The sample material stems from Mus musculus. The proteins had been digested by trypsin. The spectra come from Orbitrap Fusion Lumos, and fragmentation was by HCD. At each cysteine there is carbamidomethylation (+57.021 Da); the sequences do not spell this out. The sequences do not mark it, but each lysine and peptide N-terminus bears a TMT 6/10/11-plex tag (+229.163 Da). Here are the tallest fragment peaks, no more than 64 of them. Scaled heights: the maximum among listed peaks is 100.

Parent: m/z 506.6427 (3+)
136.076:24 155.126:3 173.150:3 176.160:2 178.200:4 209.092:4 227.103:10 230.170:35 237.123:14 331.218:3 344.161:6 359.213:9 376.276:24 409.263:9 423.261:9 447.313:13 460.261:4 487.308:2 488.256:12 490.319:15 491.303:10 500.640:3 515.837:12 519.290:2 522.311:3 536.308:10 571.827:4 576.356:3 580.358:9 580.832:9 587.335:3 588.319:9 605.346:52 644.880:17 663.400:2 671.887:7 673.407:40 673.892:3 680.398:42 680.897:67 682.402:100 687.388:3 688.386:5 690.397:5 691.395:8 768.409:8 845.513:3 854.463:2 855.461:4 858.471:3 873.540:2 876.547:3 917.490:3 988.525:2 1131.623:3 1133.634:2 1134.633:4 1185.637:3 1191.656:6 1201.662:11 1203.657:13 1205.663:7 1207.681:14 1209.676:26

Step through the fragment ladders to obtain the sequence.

The neutral mass is 1516.906 Da for the 3+ precursor at m/z 506.6427.

From the C-terminus, the y series, with water plus one proton (19.018) as its origin:
y1 376.276: +357.258 = K(+229.16)
y2 447.313: +71.037 = A
y3 576.356: +129.043 = E
y4 673.407: +97.051 = P
Step from the final y ion to the whole peptide (MH+): 844.51 = a gap of unknown composition

b ions: N-terminus first, starting mass one proton (1.007):
b1 359.213: +358.206 = E with the terminal +229.16
b2 488.256: +129.043 = E
b3 845.513: +357.257 = K(+229.16)

Calculated mass 1516.907 Da; matched peptide EEKPEAK.

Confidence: 0.99
Peak identities: 230.170 intact tag, 331.218 a1, 359.213 b1, 376.276 y1, 423.261 b3²⁺, 447.313 y2, 460.261 a2, 488.256 b2, 500.640 p-H2O³⁺, 515.837 y5²⁺, 536.308 b5²⁺, 571.827 b6²⁺, 576.356 y3, 580.358 y6²⁺, 673.407 y4, 845.513 b3